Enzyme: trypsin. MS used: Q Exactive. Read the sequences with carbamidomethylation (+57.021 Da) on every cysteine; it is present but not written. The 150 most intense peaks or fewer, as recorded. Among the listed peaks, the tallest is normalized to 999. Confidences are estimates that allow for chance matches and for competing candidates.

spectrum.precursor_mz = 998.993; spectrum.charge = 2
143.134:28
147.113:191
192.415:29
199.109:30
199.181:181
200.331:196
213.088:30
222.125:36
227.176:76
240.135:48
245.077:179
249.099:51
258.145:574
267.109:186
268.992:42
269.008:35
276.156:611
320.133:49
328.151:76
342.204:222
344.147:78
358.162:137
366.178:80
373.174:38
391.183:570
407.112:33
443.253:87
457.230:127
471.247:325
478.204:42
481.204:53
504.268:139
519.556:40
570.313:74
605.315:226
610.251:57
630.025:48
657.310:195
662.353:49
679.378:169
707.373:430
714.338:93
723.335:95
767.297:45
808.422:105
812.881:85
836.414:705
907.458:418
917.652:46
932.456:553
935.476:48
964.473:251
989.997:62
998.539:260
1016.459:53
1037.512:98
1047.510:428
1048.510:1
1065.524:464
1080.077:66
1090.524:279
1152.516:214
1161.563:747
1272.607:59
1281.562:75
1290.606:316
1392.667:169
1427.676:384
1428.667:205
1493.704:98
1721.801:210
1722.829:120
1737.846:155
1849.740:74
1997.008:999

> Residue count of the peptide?
Residues: 18.

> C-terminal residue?
K, that is, lysine.

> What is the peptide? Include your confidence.
LIDEVHEAGTPTETLN[+0.9840]EK
Reliability: 99%
Lower-ranked matches: none found

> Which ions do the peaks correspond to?
y1 +K 147.11; y2 +E 276.16; y3 +N[+0.9840] 391.18; y4 +L 504.27; y5 +T 605.32; y8 +PTE 932.46; y10 +GT 1090.52; y11 +A 1161.56; y12 +E 1290.61; y13 +H 1427.68; y13++ 714.34; b2 +LI 227.18; b3 +D 342.20; b4 +E 471.25; b5 +V 570.31; b6 +H 707.37; b7 +E 836.41; b8 +A 907.46; b9 +G 964.47; b10 +T 1065.52; b13 +PTE 1392.67; b14 +T 1493.70; y2-H2O 258.15; y3-H2O 373.17; y12-H2O 1272.61; b10-H2O 1047.51; a2 199.18; a4 443.25; a6 679.38; a7 808.42; prec-H2O++ 990.00; int TP 199.11; int DE 245.08; int HE-H2O 249.10; int HE 267.11; int PTE 328.15; int DEV 344.15; int IDE 358.16; int EVH 366.18; int IDEV 457.23; int DEVH 481.20; int PTETLN[+0.9840] 657.31; b10-H2O M+1 1048.51; y13 M+1 1428.67

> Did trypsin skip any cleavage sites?
No missed cleavages.

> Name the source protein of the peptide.
Glutaconyl-CoA decarboxylase subunit alpha (FUT82_03405, A0AAE6ITU4, Treponema phagedenis), residues 41 to 58 (other genes whose proteins hold it: 1).